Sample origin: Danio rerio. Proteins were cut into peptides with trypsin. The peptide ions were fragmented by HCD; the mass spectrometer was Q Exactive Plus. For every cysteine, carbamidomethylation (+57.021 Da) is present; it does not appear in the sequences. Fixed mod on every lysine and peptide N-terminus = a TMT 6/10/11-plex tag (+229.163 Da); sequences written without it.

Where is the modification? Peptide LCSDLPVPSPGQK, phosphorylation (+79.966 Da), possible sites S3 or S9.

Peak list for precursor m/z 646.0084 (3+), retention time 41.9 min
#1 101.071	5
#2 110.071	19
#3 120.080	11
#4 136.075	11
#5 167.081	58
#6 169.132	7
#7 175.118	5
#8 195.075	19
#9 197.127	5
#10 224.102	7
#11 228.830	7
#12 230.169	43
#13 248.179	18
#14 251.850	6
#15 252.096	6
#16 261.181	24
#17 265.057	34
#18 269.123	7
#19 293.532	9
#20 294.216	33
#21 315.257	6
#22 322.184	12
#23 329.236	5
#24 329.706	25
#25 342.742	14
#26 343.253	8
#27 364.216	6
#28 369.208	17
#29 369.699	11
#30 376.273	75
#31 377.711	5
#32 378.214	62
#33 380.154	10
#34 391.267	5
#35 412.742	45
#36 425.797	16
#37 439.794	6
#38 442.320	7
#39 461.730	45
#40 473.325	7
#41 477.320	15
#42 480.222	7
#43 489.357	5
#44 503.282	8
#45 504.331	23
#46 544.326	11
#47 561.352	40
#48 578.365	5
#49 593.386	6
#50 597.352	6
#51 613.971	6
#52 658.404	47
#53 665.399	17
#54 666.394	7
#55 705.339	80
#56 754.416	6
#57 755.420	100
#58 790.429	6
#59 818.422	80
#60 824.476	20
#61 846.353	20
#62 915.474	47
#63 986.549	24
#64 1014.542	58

The site of modification is S9; the peptide is LCSDLPVPS[Phospho]PGQK. A fit to b(4) at 705.339, b(5) at 818.422 and b(7) at 1014.542 is obtained with S9 and not with S3.

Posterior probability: 0.99
Marked peaks:
m/z 101.07: Imm-Q
m/z 169.13: int(PV-CO)
m/z 197.13: int(PV)
m/z 230.17: tag ion
m/z 265.06: int(PS[Phospho])
m/z 315.26: a(1)
m/z 329.71: y(4)++
m/z 343.25: b(1)
m/z 364.22: y(5)-H3PO4++
m/z 376.27: y(1)
m/z 412.74: y(6)-H3PO4++
m/z 461.73: y(6)++
m/z 503.28: b(2)
m/z 504.33: y(2)
m/z 544.33: y(3)-NH3
m/z 561.35: y(3)
m/z 658.40: y(4)
m/z 705.34: b(4)
m/z 790.43: a(5)
m/z 818.42: b(5)
m/z 824.48: y(6)-H3PO4
m/z 915.47: b(6)
m/z 986.55: a(7)
m/z 1014.54: b(7)